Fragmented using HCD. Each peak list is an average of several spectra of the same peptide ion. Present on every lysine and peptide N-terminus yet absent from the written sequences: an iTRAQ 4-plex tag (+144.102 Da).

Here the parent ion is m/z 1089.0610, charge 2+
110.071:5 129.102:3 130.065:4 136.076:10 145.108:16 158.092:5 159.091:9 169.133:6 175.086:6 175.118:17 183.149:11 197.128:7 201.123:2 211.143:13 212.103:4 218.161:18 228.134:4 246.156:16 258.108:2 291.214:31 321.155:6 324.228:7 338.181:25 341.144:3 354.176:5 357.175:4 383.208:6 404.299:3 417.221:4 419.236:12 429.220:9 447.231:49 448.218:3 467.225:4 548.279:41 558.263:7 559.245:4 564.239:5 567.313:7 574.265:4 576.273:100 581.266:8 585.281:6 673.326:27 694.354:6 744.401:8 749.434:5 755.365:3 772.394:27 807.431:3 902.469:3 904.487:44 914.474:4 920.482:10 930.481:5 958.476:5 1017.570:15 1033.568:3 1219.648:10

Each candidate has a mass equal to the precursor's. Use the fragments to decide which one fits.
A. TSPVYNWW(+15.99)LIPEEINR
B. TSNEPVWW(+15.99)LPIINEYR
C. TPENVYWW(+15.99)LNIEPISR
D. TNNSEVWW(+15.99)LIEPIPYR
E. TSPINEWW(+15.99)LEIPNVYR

(B)

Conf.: secure
Marked peaks: 175.118: y1 +R; 338.181: y2 +Y; 467.225: y3 +E; 581.266: y4 +N; 694.354: y5 +I; 807.431: y6 +I; 904.487: y7 +P; 1017.570: y8 +L; 1219.648: y9 +W(+15.99); 246.156: b1 +T; 447.231: b3 +SN; 576.273: b4 +E; 673.326: b5 +P; 772.394: b6 +V; 958.476: b7 +W; 158.092: y1-NH3; 321.155: y2-NH3; 564.239: y4-NH3; 429.220: b3-H2O; 558.263: b4-H2O; 559.245: b4-NH3; 755.365: b6-NH3; 218.161: a1; 419.236: a3; 548.279: a4; 744.401: a6; 930.481: a7; 169.133: internal-PV-CO; 183.149: internal-LP-CO; 197.128: internal-PV; 211.143: internal-LP; 228.134: internal-IN; 324.228: internal-LPI; 341.144: internal-NEP; 357.175: internal-INE; 383.208: internal-PVW; 567.313: internal-PIINE; 585.281: internal-PVWW(+15.99); 136.076: imm(Y); 159.091: imm(W); 145.108: intact tag